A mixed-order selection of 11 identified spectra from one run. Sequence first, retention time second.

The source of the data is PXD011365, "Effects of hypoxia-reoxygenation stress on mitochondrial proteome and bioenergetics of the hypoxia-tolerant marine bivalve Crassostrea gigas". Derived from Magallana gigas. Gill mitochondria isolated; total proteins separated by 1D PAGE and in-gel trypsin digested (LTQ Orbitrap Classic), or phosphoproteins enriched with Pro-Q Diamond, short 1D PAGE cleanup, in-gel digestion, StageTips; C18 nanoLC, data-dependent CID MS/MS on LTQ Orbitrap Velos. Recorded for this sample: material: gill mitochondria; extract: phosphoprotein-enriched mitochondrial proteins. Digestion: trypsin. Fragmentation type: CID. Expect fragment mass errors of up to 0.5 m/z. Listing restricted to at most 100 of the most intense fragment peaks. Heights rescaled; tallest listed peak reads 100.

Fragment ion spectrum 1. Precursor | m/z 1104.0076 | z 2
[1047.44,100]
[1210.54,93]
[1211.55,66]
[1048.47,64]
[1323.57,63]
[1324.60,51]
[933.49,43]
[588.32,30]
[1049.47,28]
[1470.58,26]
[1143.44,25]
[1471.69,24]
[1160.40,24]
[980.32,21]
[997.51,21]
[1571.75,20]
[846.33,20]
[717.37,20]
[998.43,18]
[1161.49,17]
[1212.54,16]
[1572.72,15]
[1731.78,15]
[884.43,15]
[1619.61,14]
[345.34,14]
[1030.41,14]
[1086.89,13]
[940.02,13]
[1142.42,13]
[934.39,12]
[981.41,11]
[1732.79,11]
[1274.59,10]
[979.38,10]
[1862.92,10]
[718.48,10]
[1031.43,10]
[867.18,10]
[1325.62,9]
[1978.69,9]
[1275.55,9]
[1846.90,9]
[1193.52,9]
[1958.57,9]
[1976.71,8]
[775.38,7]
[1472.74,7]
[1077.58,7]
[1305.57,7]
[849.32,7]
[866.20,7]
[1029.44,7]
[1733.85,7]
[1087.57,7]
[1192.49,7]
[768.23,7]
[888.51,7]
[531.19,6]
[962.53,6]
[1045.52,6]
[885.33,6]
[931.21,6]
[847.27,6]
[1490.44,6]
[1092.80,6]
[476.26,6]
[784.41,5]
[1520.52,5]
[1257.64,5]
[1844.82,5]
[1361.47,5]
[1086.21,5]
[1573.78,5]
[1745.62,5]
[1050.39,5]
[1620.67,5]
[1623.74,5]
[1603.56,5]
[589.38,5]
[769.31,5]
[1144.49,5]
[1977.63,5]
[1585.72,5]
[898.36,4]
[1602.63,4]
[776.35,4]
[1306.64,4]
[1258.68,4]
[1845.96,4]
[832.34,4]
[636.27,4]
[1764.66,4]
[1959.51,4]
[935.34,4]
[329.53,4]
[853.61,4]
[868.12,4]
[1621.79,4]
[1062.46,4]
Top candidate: VNDFC[+57.0215]TFLYNSEEGSVLGR
Estimated confidence: almost certain
Assigned peaks: [(1047.44, "y10"), (1210.54, "y11"), (1211.55, "y11 isotope"), (1048.47, "y10 isotope"), (1323.57, "y12"), (1324.60, "y12 isotope"), (933.49, "y9"), (588.32, "y6"), (1470.58, "y13"), (1143.44, "b9-NH3"), (1471.69, "y13 isotope"), (1160.40, "b9"), (980.32, "b8-NH3"), (997.51, "b8"), (1571.75, "y14"), (846.33, "y8"), (717.37, "y7"), (1161.49, "b9 isotope"), (1572.72, "y14 isotope"), (1731.78, "y15"), (884.43, "b7"), (1619.61, "b13"), (345.34, "y3"), (1030.41, "y10-NH3"), (940.02, "y16++"), (1142.42, "b9-H2O"), (934.39, "y9 isotope"), (981.41, "b8-NH3 isotope"), (1732.79, "y15 isotope"), (1274.59, "b10"), (979.38, "b8-H2O"), (1862.92, "b16"), (718.48, "y7 isotope"), (1031.43, "y10-NH3 isotope"), (867.18, "b7-NH3"), (1275.55, "b10 isotope"), (1193.52, "y11-NH3"), (1305.57, "y12-H2O"), (1029.44, "y10-H2O"), (1192.49, "y11-H2O"), (531.19, "y5"), (885.33, "b7 isotope"), (847.27, "y8 isotope"), (476.26, "b4"), (1257.64, "b10-NH3"), (1844.82, "b16-H2O"), (1361.47, "b11"), (1745.62, "b15-H2O"), (1620.67, "b13 isotope"), (1603.56, "b13-NH3 isotope"), (589.38, "y6 isotope"), (1144.49, "b9-NH3 isotope"), (1602.63, "b13-NH3"), (1258.68, "b10-NH3 isotope"), (1845.96, "b16-H2O isotope"), (636.27, "b5"), (868.12, "b7-NH3 isotope")]
Recorded at 138.0 min

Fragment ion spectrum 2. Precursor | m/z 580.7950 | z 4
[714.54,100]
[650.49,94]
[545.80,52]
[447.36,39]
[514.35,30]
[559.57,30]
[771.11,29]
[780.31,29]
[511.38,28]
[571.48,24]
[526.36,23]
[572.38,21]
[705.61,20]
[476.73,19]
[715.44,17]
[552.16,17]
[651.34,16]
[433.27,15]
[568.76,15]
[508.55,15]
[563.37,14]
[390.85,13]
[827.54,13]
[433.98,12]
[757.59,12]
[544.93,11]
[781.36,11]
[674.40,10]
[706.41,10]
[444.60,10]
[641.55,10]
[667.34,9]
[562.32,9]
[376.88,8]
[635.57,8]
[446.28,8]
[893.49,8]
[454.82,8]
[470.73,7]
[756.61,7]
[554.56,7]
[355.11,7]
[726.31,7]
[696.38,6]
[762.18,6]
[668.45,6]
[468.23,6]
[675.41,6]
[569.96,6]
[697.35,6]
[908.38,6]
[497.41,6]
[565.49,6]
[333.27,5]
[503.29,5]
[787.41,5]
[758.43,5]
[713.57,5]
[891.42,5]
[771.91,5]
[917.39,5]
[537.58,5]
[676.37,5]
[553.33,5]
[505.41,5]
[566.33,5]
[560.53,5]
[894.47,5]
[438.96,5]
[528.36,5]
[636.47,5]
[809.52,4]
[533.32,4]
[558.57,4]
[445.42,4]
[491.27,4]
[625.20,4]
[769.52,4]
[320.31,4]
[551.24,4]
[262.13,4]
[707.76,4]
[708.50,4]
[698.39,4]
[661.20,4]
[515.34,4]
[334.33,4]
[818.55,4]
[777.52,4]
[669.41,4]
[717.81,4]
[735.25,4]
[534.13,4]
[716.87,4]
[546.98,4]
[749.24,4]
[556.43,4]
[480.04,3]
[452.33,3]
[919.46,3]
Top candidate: SDHDVILLQFTYGSRPQESK
Estimated confidence: almost certain
Assigned peaks: [(714.54, "y12++"), (650.49, "y11++"), (447.36, "b8++"), (771.11, "y13++"), (780.31, "b7"), (511.38, "b9++"), (526.36, "y9++ or a5"), (476.73, "y12+++"), (552.16, "y14+++"), (390.85, "b7++"), (827.54, "y14++"), (433.98, "y11+++"), (781.36, "b7 isotope"), (667.34, "b6"), (893.49, "b8"), (894.47, "b8 isotope"), (491.27, "y4")]
Recorded at 98.9 min

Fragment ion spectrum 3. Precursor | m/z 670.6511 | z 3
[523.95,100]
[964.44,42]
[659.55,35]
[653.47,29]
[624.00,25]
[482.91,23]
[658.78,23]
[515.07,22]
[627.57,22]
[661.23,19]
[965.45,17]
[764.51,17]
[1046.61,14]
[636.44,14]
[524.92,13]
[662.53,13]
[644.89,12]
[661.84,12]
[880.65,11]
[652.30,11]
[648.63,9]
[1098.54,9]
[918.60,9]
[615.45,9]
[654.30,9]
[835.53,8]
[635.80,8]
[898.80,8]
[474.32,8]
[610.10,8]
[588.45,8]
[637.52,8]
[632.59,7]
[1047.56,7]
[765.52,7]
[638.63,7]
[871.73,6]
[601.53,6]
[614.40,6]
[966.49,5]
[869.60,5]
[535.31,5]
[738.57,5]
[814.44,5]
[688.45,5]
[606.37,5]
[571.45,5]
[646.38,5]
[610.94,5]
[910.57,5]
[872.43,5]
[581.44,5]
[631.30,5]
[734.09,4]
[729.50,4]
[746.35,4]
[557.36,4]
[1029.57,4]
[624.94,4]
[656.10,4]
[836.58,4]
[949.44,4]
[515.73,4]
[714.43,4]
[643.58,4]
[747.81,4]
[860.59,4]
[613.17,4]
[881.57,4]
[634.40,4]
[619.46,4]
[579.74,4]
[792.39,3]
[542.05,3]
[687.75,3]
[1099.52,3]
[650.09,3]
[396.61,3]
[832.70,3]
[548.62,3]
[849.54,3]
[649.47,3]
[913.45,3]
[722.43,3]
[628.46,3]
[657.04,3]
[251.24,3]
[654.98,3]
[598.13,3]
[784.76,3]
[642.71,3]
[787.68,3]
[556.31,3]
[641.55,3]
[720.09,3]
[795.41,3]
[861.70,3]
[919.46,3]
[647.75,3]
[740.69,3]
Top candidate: LHPDSNQGDPNAQTNFVR
Estimated confidence: almost certain
Assigned peaks: [(523.95, "y9++"), (964.44, "b9"), (624.00, "b12++"), (482.91, "b9++"), (515.07, "y9-H2O++"), (965.45, "b9 isotope"), (764.51, "y6"), (1046.61, "y9"), (636.44, "y5"), (880.65, "y16++"), (918.60, "b17++"), (835.53, "y7"), (1047.56, "y9 isotope"), (765.52, "y6 isotope"), (535.31, "y4"), (836.58, "y7 isotope"), (792.39, "b7"), (849.54, "b8"), (251.24, "b2")]
Recorded at 44.8 min

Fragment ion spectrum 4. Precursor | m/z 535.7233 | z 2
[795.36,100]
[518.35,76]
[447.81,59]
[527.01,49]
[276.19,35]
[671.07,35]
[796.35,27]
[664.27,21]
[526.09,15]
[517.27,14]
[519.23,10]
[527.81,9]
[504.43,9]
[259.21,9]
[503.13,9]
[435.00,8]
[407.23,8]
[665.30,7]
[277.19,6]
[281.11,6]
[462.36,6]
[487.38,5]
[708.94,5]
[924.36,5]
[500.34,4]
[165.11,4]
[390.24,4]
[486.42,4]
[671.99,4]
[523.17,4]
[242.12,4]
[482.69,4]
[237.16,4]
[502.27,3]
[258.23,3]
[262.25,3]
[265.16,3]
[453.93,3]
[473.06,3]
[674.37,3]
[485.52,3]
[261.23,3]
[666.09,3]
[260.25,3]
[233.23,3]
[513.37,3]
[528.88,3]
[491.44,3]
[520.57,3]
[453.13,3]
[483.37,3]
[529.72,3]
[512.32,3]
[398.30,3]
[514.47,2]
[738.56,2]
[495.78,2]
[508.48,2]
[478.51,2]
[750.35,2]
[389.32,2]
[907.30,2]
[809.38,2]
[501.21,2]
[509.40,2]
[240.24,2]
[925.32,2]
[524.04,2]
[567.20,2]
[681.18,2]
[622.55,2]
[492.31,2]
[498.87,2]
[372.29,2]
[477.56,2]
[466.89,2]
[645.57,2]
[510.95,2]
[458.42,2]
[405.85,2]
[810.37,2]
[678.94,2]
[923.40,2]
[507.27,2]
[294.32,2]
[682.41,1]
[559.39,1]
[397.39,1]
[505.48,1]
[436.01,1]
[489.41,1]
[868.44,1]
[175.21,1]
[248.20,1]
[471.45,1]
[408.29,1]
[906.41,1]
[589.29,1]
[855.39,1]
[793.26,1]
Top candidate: FQMC[+57.0215]NQDK
Estimated confidence: almost certain
Assigned peaks: [(795.36, "y6"), (527.01, "precursor-H2O++"), (276.19, "b2"), (796.35, "y6 isotope"), (664.27, "y5"), (504.43, "y4"), (259.21, "b2-NH3"), (407.23, "b3"), (665.30, "y5 isotope"), (924.36, "b7"), (258.23, "b2-H2O"), (262.25, "y2"), (907.30, "b7-NH3"), (925.32, "b7 isotope"), (505.48, "y4 isotope"), (408.29, "b3 isotope")]
Recorded at 28.4 min

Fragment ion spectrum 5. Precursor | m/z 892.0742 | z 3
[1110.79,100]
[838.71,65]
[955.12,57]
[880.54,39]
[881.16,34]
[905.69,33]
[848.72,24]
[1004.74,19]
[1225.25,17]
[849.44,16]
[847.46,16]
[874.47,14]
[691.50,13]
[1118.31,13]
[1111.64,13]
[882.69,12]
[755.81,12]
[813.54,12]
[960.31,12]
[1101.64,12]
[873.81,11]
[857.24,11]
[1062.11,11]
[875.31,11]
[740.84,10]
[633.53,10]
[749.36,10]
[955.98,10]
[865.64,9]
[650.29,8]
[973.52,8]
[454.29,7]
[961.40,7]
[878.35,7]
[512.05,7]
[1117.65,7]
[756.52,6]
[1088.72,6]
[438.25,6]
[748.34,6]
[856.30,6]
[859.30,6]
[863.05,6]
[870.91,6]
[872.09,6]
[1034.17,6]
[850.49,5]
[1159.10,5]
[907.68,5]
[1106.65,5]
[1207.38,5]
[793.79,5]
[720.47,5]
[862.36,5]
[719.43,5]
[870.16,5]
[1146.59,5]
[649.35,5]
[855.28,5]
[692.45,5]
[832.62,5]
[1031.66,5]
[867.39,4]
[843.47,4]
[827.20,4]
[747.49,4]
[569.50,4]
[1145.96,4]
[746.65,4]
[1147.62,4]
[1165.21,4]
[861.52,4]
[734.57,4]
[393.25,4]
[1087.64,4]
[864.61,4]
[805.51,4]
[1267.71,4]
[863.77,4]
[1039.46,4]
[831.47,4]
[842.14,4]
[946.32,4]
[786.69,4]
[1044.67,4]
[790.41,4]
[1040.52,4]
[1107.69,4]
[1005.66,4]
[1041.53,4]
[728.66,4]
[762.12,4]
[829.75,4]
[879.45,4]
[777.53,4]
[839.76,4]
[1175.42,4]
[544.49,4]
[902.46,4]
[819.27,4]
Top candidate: QPDNPDVVIADEDEDDSEFGAIKR
Estimated confidence: almost certain
Assigned peaks: [(1110.79, "y20++"), (955.12, "y17++"), (905.69, "y16++"), (848.72, "y15++"), (1004.74, "y18++"), (1225.25, "y22++"), (847.46, "b8-H2O"), (691.50, "y6 or y12++"), (755.81, "y13++"), (813.54, "y14++"), (1101.64, "y20-H2O++"), (1062.11, "y19++"), (740.84, "y20+++"), (749.36, "b7-NH3"), (865.64, "b8"), (650.29, "b6-NH3"), (544.49, "y5")]
Recorded at 94.0 min

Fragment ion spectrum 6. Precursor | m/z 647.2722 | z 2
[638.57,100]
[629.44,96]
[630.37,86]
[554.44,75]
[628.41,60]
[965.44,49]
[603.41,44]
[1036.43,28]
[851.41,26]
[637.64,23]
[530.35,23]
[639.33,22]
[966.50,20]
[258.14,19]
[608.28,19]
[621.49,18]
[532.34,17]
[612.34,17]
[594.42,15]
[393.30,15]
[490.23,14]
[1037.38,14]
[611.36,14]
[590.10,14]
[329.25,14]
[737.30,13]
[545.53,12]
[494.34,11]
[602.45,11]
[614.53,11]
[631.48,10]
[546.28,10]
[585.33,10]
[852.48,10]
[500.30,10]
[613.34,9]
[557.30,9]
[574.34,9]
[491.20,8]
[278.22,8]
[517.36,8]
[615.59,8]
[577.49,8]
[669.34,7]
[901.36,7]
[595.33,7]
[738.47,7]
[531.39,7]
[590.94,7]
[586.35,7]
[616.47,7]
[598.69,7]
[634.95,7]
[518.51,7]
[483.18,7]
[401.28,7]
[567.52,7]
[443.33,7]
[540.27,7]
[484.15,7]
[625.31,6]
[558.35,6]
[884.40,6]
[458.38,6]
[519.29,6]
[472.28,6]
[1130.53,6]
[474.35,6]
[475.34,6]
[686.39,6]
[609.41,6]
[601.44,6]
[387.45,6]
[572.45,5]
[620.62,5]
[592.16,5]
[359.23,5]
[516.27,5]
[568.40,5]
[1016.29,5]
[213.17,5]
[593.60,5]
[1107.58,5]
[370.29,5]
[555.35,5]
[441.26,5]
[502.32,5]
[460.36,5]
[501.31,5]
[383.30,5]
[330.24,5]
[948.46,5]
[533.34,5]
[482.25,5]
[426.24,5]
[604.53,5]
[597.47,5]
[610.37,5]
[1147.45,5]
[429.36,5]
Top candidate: DAAANNENTDMK
Estimated confidence: almost certain
Assigned peaks: [(638.57, "precursor-H2O++"), (554.44, "y10++"), (965.44, "y8"), (1036.43, "y9"), (851.41, "y7"), (966.50, "y8 isotope"), (258.14, "b3"), (608.28, "y5"), (393.30, "y3"), (1037.38, "y9 isotope"), (329.25, "b4"), (737.30, "y6"), (494.34, "y4"), (852.48, "y7 isotope"), (557.30, "b6"), (278.22, "y2"), (669.34, "b7-NH3"), (901.36, "b9"), (738.47, "y6 isotope"), (443.33, "b5"), (540.27, "b6-NH3"), (884.40, "b9-NH3"), (1130.53, "b11-NH3"), (686.39, "b7"), (609.41, "y5 isotope"), (1107.58, "y10"), (948.46, "y8-NH3"), (1147.45, "b11")]
Recorded at 14.8 min

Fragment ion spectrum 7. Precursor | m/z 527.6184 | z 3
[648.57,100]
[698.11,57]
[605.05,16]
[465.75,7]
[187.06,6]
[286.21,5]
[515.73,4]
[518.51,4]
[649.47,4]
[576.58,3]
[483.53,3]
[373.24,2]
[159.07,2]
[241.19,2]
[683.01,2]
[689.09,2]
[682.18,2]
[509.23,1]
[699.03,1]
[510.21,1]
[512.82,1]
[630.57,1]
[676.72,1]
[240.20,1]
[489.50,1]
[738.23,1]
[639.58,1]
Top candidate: DAVSGWGGIVHIIEK
Estimated confidence: almost certain
Assigned peaks: [(648.57, "y12++"), (698.11, "y13++"), (605.05, "y11++"), (465.75, "y13+++"), (187.06, "b2"), (286.21, "b3"), (576.58, "y10++"), (373.24, "b4")]
Recorded at 121.3 min

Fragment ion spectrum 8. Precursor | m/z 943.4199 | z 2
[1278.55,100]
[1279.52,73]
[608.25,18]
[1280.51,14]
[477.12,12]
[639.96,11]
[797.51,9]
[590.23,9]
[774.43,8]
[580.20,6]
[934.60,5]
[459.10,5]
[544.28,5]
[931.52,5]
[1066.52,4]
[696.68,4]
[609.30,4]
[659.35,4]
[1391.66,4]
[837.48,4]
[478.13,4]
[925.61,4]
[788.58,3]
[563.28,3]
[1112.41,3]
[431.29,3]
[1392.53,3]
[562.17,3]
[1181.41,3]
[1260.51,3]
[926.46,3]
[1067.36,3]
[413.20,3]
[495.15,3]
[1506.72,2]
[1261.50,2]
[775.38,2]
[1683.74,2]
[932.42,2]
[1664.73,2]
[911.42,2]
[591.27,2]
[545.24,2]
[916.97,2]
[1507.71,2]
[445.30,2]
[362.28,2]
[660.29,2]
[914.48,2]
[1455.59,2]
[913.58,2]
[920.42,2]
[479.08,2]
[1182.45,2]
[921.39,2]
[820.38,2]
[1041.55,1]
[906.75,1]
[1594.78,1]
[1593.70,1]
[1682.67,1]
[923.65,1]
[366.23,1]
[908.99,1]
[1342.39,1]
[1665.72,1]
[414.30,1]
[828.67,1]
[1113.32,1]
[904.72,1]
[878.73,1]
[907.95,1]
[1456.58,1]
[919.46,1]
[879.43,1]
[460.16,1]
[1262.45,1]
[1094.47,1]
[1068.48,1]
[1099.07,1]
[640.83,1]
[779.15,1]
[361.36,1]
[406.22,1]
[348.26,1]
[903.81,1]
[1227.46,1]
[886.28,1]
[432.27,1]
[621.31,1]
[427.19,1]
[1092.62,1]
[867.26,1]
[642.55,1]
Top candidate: EYSDLPDEYDDLNLGK
Estimated confidence: almost certain
Assigned peaks: [(1278.55, "y11"), (1279.52, "y11 isotope"), (608.25, "b5"), (477.12, "b4-H2O"), (639.96, "y11++"), (797.51, "y14++"), (590.23, "b5-H2O"), (774.43, "y7"), (580.20, "a5"), (934.60, "precursor-H2O++"), (544.28, "y5"), (1066.52, "y9"), (609.30, "b5 isotope"), (659.35, "y6"), (1391.66, "y12"), (1112.41, "b9"), (431.29, "y4"), (1392.53, "y12 isotope"), (1181.41, "y10"), (1260.51, "y11-H2O"), (1067.36, "y9 isotope"), (413.20, "y4-H2O"), (495.15, "b4"), (1506.72, "y13"), (775.38, "y7 isotope"), (1664.73, "b14-H2O"), (545.24, "y5 isotope"), (1507.71, "y13 isotope"), (660.29, "y6 isotope"), (1182.45, "y10 isotope"), (1113.32, "b9 isotope"), (432.27, "y4 isotope")]
Recorded at 110.6 min

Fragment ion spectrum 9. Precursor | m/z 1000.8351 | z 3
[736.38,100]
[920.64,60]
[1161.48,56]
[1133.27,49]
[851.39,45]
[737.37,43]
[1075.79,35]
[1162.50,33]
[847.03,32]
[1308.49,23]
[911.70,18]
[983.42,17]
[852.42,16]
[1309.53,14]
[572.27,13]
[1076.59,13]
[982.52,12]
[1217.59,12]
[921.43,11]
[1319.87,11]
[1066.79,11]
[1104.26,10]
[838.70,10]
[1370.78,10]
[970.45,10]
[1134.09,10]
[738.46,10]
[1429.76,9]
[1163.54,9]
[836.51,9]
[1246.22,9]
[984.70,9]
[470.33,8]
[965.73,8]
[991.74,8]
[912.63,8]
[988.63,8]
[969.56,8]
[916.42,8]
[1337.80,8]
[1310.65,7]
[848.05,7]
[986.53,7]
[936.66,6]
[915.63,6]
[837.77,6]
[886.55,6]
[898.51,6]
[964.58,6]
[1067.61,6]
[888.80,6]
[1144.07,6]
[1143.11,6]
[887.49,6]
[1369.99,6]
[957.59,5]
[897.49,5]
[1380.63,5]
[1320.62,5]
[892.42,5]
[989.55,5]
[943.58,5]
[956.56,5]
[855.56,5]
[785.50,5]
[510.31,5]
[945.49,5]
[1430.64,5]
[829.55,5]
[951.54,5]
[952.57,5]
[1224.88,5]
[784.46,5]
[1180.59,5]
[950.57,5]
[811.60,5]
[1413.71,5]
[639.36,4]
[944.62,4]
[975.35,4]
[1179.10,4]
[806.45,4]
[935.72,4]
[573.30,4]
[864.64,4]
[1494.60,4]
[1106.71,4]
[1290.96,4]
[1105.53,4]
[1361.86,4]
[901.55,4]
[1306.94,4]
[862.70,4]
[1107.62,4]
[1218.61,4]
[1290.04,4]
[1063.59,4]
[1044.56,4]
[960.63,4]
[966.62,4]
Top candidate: VLNPPFKPAVVQTDDAFYFDPEFTSR
Estimated confidence: almost certain
Assigned peaks: [(736.38, "y6"), (920.64, "b17++"), (1161.48, "y9"), (1133.27, "b20++"), (851.39, "y7"), (737.37, "y6 isotope"), (1075.79, "b19++"), (1162.50, "y9 isotope"), (847.03, "b16++"), (1308.49, "y10"), (911.70, "b17-H2O++ or y15-NH3++"), (852.42, "y7 isotope"), (1309.53, "y10 isotope"), (1319.87, "b23++"), (1066.79, "b19-H2O++"), (1246.22, "b22++"), (969.56, "y16++"), (1337.80, "y23++"), (964.58, "b9"), (510.31, "y4"), (1413.71, "b25++"), (639.36, "y5"), (1494.60, "y12"), (1063.59, "b10")]
Recorded at 134.8 min

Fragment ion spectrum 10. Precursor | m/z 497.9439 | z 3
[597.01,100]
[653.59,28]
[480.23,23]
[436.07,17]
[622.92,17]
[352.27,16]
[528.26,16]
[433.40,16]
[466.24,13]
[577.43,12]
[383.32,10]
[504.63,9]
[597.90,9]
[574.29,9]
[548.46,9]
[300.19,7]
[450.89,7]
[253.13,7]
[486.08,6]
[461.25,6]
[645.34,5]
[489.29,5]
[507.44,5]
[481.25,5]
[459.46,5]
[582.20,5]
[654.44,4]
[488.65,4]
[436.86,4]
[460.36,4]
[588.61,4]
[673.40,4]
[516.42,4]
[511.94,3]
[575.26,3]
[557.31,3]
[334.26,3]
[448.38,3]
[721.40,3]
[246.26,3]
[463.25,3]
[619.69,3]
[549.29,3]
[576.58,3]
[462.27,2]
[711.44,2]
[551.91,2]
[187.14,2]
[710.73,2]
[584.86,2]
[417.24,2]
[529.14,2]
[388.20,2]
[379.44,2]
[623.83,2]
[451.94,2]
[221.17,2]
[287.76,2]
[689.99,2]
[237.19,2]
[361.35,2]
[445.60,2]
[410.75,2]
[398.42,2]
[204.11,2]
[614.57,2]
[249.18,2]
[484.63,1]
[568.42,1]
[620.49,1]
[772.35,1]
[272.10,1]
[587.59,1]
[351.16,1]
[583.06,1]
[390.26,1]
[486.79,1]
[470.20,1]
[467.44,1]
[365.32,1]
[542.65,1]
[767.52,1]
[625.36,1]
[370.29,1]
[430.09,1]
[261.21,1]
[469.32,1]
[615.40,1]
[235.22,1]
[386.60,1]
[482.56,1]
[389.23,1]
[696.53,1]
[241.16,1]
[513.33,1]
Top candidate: ADLPSLHALLAENK
Estimated confidence: almost certain
Assigned peaks: [(597.01, "y11++"), (653.59, "y12++"), (436.07, "y12+++"), (466.24, "b5-H2O"), (504.63, "y9++"), (574.29, "y5"), (548.46, "y10++"), (300.19, "b3"), (461.25, "y4"), (575.26, "y5 isotope"), (448.38, "y8++"), (462.27, "y4 isotope"), (187.14, "b2"), (467.44, "b5-H2O isotope")]
Recorded at 103.1 min

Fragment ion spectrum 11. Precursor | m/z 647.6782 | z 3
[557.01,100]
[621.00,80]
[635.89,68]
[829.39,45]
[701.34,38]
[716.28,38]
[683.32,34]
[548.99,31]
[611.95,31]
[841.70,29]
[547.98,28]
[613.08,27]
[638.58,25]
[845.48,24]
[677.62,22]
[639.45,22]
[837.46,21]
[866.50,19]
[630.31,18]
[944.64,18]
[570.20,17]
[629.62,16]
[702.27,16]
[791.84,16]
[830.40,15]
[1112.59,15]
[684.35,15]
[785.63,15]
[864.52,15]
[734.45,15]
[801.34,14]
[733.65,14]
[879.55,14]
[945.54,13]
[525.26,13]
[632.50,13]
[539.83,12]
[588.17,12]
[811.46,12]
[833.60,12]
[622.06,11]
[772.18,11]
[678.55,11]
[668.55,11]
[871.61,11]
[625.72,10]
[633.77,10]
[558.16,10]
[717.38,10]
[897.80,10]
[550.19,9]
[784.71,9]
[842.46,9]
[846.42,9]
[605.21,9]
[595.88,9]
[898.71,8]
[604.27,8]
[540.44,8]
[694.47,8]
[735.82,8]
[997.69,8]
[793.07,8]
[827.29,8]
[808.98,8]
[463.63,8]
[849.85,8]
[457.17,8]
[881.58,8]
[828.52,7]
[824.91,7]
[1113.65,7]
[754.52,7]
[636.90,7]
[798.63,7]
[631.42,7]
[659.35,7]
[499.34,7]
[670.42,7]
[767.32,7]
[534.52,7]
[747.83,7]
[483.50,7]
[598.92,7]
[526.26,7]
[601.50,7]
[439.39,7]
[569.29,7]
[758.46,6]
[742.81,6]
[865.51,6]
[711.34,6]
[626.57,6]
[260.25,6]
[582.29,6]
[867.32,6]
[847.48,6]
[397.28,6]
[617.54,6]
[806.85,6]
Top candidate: EESELIQPAVEGTQAVLK
Estimated confidence: almost certain
Assigned peaks: [(557.01, "y11++"), (621.00, "y12++"), (829.39, "b7"), (701.34, "b6"), (716.28, "y7"), (683.32, "b6-H2O or b13-H2O++"), (548.99, "b10++"), (611.95, "y12-H2O++"), (845.48, "y8"), (677.62, "y13++"), (944.64, "y9"), (570.20, "b5-H2O"), (702.27, "b6 isotope"), (791.84, "b15++"), (830.40, "b7 isotope"), (1112.59, "y11"), (945.54, "y9 isotope"), (539.83, "b10-H2O++"), (588.17, "b5"), (717.38, "y7 isotope"), (846.42, "y8 isotope"), (604.27, "b11-H2O++"), (457.17, "b4-H2O"), (1113.65, "y11 isotope"), (798.63, "y15++"), (659.35, "y6"), (260.25, "y2")]
Recorded at 103.6 min